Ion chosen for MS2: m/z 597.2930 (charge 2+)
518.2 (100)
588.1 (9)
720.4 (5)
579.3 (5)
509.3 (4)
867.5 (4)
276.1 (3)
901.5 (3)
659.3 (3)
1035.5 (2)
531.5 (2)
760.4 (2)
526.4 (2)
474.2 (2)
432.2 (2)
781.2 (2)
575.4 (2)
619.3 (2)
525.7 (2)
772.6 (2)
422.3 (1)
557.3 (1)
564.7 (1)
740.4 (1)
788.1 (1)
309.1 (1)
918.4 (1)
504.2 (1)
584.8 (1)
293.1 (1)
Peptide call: SAPAFTDLDTR
Assignment confidence: 99%
Monoisotopic mass: 1192.5724 Da
Precursor error: -0.8 ppm
Cleavages seen: 4 of 10
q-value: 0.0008
Fragment matches: {"y2+": 276.1, "y9-H2O++": 509.3, "y9++": 518.2, "prec-H2O++": 588.1, "y6+": 720.4, "y7+": 867.5, "y9+": 1035.5}

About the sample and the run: Sample conditions: organism: groundwater microbial community; material: filtered groundwater biomass; setting: high-CO2 cold-water geyser groundwater; extract: SDS protein extract, in-gel tryptic digest. Enzymatic digestion was performed using trypsin. Peptides were fragmented with CID and the spectra were recorded on LTQ Orbitrap Elite. MS2 resolution: low (0.5 m/z tolerance).